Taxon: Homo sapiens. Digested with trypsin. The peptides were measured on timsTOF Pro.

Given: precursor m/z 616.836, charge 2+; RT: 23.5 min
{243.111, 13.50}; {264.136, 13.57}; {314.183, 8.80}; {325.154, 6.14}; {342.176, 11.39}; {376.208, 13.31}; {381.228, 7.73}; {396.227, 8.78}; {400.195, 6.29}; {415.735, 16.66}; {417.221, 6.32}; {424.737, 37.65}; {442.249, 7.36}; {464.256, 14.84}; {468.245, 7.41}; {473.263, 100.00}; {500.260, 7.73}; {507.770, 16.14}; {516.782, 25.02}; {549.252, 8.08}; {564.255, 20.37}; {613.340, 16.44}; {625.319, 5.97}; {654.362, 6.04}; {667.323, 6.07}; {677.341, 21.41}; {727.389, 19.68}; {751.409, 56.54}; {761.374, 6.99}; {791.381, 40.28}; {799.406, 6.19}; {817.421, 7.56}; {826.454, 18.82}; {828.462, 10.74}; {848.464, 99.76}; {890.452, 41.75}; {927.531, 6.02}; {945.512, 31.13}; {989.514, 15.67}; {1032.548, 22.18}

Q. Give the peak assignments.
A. 473.263 -> y9^2, 848.464 -> y8, 751.409 -> y7, 424.737 -> y8^2, 945.512 -> y9, 516.782 -> y10^2, 1032.548 -> y10, 415.735 -> y8-H2O^2, 507.770 -> y10-H2O^2, 464.256 -> b5-H2O, 376.208 -> y7^2, 381.228 -> y3, 468.245 -> internal PPTTA, 654.362 -> y6

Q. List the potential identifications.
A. VTSPPPTTAPHK
Confidence in the match: 99%

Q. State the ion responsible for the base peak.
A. For m/z 473.263, the assignment is y9^2: the last 9 residues (PPPTTAPHK), charge 2+.

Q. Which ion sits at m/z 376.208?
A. Peak at m/z 376.208, assigned y7^2: the last 7 residues (PTTAPHK), charge 2+.

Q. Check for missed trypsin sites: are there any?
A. Missed cleavages: none.

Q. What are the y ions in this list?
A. y3, y6, y7, y8, y9 and y10.